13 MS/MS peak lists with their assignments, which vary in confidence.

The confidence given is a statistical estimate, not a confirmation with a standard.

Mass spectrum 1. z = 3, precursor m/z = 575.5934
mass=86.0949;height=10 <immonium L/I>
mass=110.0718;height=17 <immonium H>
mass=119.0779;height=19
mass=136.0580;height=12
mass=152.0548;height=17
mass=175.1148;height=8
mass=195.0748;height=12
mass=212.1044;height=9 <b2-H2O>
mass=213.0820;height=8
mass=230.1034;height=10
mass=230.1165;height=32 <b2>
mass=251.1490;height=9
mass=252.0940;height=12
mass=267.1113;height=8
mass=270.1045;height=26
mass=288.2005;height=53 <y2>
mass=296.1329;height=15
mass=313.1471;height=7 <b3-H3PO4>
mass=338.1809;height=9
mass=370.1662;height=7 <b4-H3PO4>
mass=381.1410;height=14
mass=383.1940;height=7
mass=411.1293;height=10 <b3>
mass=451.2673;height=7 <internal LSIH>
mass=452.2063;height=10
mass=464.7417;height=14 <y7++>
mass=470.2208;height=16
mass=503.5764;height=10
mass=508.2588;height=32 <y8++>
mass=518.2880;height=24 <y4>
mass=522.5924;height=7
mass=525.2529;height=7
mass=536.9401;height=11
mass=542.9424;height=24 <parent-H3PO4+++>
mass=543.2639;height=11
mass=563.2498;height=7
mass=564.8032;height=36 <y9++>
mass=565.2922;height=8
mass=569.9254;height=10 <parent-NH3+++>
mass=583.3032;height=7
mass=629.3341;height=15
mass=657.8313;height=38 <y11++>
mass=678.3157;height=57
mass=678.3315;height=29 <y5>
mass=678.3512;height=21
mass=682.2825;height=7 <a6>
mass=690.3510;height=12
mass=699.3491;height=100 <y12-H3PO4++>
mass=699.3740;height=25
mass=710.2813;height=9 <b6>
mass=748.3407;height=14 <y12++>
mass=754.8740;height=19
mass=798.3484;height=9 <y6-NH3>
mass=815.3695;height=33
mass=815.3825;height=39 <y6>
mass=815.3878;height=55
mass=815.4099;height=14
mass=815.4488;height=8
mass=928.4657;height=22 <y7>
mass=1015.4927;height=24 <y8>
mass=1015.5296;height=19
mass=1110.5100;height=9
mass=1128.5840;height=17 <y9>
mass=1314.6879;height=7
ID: TQT(ph)GELSIHC(cam)TELR, probability 99%

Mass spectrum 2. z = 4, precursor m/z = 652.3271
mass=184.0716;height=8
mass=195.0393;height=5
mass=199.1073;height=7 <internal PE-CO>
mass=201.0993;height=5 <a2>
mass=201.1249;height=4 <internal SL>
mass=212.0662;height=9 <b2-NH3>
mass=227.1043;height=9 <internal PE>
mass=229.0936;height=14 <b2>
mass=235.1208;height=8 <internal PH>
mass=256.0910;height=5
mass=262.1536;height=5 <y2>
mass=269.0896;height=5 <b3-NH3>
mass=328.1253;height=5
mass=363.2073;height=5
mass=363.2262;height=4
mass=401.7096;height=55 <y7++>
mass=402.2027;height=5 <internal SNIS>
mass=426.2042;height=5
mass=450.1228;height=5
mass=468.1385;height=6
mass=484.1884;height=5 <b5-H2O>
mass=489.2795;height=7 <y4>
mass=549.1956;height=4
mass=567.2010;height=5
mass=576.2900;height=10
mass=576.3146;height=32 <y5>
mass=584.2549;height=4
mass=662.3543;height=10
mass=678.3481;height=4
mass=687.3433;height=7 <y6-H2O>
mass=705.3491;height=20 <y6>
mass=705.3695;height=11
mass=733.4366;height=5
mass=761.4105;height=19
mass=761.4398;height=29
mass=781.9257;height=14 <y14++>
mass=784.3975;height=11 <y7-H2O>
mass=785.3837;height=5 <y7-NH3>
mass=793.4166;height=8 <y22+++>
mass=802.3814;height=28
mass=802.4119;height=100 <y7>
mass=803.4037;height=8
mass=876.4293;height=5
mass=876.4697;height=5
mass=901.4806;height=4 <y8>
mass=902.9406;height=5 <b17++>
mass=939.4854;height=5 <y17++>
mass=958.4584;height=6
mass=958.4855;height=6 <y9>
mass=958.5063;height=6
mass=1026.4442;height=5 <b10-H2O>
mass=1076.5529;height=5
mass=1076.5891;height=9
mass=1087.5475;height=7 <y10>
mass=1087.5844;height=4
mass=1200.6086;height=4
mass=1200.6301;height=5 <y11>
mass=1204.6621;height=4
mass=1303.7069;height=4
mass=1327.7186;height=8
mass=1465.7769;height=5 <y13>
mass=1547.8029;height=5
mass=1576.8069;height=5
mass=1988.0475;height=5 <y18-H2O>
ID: NNGSEVQSLDPHKIEGVPESNISR, probability 99%

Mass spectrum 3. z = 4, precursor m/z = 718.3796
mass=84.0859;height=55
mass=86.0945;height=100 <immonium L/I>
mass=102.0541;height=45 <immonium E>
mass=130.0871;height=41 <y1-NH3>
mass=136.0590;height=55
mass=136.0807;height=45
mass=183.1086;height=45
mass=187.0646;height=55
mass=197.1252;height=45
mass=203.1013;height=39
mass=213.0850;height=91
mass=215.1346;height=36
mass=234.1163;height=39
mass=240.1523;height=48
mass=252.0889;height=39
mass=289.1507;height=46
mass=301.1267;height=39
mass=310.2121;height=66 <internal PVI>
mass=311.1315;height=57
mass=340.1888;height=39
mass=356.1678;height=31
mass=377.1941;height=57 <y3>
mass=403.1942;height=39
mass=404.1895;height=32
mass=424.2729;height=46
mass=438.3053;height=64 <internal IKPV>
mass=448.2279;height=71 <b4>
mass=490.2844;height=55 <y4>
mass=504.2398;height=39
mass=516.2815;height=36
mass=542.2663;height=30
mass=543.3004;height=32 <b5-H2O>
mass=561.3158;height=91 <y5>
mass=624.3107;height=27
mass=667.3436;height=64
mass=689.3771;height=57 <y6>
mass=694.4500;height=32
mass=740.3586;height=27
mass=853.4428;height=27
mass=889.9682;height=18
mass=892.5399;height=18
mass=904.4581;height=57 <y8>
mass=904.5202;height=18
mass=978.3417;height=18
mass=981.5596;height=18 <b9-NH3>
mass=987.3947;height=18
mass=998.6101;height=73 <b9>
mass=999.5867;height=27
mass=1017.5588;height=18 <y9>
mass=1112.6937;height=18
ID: YGLNIKPVILAADGSEPDLSQQALTEK, probability 90%

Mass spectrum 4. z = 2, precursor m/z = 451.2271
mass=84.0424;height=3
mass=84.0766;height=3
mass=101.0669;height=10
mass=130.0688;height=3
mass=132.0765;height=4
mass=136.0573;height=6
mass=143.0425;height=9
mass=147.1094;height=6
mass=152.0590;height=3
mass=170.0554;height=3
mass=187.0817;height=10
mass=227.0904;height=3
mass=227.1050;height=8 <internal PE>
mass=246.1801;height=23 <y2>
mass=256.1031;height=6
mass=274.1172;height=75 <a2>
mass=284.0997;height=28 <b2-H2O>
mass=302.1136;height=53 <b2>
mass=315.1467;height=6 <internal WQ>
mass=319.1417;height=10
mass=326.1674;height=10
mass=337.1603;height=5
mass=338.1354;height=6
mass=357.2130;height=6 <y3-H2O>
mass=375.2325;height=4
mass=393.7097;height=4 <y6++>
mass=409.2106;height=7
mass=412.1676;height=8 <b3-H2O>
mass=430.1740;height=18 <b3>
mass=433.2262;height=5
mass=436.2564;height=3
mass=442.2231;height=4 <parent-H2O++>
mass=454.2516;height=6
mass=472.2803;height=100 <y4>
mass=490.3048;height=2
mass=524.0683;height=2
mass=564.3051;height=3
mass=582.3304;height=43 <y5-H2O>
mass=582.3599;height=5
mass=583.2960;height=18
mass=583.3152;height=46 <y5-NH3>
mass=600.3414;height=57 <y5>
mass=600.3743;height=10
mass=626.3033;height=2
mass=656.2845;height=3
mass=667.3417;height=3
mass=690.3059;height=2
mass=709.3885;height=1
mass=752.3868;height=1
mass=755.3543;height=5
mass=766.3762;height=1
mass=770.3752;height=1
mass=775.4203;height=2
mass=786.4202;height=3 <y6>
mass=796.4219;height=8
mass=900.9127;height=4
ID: DWQPEVK, probability 95%

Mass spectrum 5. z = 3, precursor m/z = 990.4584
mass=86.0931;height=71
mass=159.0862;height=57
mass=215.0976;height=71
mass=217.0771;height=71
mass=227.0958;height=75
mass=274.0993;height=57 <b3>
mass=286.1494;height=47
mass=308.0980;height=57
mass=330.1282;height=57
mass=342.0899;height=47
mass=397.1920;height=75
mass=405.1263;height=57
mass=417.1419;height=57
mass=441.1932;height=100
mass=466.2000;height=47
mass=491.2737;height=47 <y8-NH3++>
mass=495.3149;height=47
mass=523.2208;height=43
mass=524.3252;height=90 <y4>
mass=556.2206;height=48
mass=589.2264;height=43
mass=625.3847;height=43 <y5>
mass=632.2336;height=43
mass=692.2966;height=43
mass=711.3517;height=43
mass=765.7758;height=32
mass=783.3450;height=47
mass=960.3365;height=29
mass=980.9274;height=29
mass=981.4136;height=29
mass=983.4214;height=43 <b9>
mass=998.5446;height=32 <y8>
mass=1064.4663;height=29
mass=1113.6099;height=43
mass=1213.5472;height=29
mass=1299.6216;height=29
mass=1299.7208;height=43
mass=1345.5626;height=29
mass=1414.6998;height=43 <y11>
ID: TDGSPTYNFC(cam)VVVDDWDMEITHVIR, probability 90%

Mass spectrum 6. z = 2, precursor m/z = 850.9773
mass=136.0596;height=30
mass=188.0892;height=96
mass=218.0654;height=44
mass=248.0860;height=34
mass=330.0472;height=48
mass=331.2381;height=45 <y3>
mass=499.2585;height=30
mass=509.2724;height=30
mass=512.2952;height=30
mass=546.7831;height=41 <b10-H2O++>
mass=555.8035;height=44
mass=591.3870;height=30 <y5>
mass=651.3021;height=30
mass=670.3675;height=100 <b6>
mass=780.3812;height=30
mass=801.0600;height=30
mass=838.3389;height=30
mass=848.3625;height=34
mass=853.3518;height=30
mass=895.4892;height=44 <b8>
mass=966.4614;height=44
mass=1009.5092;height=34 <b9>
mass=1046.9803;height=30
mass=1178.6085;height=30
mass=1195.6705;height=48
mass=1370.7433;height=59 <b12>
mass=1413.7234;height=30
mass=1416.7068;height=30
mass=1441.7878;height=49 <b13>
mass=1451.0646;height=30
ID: RQAVTNPQNTLFAIK, probability 90%

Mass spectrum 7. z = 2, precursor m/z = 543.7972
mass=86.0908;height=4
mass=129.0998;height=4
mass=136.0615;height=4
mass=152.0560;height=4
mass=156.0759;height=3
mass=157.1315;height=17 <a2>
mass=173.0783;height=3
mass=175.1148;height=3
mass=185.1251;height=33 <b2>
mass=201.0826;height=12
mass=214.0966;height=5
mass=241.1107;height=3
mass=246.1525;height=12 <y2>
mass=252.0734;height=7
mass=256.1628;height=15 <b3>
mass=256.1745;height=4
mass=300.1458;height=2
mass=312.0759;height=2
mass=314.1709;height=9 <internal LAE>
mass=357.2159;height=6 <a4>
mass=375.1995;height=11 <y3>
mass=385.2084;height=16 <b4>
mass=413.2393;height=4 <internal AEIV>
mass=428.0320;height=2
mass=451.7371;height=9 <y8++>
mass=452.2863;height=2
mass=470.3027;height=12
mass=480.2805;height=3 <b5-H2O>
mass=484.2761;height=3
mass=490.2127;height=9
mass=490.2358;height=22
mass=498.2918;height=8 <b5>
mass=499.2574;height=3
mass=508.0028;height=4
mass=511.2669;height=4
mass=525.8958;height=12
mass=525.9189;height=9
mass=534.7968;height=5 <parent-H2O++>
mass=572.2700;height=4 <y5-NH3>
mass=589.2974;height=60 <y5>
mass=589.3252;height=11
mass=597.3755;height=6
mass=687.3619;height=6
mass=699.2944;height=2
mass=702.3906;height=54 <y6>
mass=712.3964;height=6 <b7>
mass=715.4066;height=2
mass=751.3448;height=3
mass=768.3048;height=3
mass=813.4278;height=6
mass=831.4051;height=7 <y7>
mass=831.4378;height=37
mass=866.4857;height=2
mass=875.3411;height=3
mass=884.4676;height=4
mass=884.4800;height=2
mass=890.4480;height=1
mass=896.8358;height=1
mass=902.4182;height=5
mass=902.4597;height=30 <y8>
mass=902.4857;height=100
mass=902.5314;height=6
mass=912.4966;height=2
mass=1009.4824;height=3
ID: ALAEIVDEAR, probability 99%

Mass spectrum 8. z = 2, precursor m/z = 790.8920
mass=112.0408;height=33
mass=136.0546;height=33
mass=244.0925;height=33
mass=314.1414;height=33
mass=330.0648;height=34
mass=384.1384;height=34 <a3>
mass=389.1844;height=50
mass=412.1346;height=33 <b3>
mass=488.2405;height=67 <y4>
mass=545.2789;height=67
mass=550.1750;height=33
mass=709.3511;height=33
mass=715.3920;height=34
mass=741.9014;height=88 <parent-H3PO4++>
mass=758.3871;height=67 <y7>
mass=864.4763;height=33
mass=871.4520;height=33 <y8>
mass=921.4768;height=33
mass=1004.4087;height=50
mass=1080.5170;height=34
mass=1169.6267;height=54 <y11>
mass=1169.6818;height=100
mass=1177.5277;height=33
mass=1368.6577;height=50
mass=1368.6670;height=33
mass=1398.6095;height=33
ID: S(ph)MIGQLLNVGPSER, probability 90%

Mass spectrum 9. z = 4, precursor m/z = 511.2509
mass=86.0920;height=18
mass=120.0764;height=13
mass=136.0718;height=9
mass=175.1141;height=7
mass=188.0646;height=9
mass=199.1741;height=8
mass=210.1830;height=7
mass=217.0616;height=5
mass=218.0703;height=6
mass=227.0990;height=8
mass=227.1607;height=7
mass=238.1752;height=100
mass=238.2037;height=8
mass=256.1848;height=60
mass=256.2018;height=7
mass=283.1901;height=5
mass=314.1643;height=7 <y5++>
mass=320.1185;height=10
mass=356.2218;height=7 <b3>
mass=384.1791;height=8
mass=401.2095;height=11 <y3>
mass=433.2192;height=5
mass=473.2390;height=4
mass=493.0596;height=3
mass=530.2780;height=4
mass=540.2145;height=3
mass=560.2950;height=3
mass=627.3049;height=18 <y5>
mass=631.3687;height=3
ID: ILELAGFLDSY(ph)IPEPER, probability 45%; else ILELAGFLDS(ph)YIPEPER, probability 10%; else another sequence or form, probability 45%
The fragments leave the site open.

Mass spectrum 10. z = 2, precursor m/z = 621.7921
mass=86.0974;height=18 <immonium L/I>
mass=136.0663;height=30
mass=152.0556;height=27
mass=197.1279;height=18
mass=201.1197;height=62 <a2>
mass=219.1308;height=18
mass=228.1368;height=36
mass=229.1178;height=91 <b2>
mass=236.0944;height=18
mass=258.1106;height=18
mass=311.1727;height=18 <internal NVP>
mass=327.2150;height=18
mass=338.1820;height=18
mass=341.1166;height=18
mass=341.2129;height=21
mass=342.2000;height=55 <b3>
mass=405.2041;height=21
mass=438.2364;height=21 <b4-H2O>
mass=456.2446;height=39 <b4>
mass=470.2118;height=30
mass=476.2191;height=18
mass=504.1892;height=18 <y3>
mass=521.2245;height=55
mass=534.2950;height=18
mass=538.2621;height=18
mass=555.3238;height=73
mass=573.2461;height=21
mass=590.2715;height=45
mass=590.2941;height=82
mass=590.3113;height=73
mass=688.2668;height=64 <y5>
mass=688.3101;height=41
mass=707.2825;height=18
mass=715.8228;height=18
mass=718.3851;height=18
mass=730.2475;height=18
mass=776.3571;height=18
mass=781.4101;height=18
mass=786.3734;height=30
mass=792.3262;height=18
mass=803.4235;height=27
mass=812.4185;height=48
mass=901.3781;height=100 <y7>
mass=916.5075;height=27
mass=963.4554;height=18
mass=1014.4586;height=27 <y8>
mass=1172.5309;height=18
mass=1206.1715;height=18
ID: DLLNVPSNY(ph)K, probability 85%; else DLLNVPS(ph)NYK, probability 10%
The fragments leave the site open.

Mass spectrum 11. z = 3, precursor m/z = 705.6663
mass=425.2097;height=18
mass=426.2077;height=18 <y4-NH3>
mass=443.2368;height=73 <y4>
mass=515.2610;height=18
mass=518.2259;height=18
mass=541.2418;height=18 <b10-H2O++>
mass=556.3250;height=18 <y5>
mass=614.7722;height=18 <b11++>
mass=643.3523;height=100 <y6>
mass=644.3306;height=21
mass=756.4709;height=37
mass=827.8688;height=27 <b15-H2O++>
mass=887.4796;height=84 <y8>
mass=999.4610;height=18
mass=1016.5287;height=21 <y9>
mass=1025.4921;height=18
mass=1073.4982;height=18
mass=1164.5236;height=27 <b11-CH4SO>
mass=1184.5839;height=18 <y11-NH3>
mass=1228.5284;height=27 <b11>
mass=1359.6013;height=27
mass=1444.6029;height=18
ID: IHGLADC(cam)M(ox)QGEMISLPGNR, probability 90%

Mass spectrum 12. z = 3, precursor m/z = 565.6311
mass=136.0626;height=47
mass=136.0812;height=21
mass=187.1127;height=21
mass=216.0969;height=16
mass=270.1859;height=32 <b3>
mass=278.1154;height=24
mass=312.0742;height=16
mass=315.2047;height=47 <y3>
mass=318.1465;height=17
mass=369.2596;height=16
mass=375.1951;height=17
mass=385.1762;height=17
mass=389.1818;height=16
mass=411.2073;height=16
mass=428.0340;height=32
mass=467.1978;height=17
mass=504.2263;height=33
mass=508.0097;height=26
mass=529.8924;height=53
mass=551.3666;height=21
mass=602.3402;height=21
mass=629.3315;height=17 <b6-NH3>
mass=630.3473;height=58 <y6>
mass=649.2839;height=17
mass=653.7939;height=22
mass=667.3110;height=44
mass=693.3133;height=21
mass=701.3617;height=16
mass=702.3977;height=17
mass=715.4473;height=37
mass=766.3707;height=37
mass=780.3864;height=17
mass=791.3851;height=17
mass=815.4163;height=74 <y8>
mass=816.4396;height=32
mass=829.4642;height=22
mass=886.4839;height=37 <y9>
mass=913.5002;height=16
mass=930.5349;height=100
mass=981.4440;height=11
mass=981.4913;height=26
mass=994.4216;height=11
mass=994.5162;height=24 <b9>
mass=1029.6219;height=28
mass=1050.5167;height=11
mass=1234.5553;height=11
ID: VGIVYNYANASDLPAK, probability 90%

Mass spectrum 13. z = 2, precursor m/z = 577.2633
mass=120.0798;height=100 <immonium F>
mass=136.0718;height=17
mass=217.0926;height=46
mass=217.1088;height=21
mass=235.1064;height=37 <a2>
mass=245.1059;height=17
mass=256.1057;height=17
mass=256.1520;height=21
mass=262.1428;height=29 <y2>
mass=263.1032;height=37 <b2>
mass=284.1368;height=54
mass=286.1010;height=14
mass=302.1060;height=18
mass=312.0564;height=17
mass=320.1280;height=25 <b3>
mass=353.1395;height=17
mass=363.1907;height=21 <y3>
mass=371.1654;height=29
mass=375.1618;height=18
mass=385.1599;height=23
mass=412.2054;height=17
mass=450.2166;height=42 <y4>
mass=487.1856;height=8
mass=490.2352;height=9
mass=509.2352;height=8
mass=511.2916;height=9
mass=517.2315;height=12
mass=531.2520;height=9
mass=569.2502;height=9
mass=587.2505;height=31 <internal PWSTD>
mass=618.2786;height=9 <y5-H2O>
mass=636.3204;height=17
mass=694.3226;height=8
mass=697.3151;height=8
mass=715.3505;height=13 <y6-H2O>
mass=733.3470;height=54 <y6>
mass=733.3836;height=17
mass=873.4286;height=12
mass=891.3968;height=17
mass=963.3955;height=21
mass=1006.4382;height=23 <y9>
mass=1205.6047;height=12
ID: FDGTPWSTDK, probability 99%

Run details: This one is from Escherichia coli. Digested with trypsin. MS/MS acquired on TripleTOF 5600.